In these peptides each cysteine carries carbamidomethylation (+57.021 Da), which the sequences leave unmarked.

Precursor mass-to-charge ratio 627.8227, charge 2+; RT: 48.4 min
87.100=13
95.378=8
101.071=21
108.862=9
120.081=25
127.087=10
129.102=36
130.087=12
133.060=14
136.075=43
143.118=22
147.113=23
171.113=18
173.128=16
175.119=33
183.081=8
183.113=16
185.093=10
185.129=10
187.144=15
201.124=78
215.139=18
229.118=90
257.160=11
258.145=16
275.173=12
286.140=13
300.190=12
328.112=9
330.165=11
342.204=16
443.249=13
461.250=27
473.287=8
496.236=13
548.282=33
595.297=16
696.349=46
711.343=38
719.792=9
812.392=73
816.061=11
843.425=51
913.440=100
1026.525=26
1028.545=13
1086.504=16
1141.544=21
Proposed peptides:
- LDITTYSWQK (prob. 99%)
Mods: none; Calculated mass: 1253.6292 Da; Intensity explained: 63%; Backbone bonds with an ion: 9 of 9; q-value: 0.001; Organism: Craspedostauros australis; Observed mass: 1253.631 Da; Residues the ladder does not order: none
Explained peaks: {"147.113": "y1", "275.173": "y2", "461.250": "y3", "548.282": "y4", "711.343": "y5", "812.392": "y6", "913.440": "y7", "1026.525": "y8", "1141.544": "y9", "229.118": "b2", "342.204": "b3", "443.249": "b4", "129.102": "y1-H2O", "130.087": "y1-NH3", "257.160": "y2-H2O", "258.145": "y2-NH3", "201.124": "a2", "187.144": "internal IT-CO", "215.139": "internal IT", "330.165": "internal DIT", "101.071": "imm. Q", "136.075": "imm. Y"}

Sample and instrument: The biological source of the sample is Craspedostauros australis. Experimental condition: material: frustule (cell wall) extract. The peptides come from proteins digested with trypsin. Acquisition was done on Q Exactive HF.